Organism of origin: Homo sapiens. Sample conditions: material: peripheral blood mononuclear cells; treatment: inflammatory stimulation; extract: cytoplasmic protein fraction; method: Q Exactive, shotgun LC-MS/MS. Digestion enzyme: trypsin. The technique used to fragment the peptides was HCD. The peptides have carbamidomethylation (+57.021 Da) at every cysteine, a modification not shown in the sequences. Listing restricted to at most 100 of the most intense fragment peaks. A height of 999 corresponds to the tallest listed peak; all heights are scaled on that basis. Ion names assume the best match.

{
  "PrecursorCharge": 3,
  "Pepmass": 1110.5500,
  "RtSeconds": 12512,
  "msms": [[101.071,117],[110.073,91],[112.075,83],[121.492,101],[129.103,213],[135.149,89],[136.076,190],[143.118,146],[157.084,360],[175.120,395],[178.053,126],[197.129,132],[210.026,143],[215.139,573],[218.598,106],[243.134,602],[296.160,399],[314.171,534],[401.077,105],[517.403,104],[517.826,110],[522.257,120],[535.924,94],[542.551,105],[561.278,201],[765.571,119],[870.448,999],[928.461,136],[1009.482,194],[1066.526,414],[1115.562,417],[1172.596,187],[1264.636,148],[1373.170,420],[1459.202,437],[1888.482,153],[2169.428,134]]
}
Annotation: 175.120 is y1 +R | 561.278 is y4 +EWA | 522.257 is y8^2 | 870.448 is y15^2 | 1009.482 is y17^2 +YD | 1115.562 is y19^2 +VI | 1373.170 is y24^2 | 1459.202 is y26^2 +GD | 243.134 is b2 +EI | 314.171 is b3 +A | 296.160 is b3-H2O | 215.139 is a2 | 197.129 is int(VP) | 101.071 is Q immonium | 136.076 is Y immonium
Candidate peptides: {"EIAVGDSEGQ(deam)IVIYDVGEQIAVPRNDEWAR": "45%", "EIAVGDSEGQIVIYDVGEQ(deam)IAVPRNDEWAR": "30%", "EIAVGDSEGQIVIYDVGEQIAVPRN(deam)DEWAR": "10%"}
The peaks do not settle the modification site.
Neutral mass: 3328.628 Da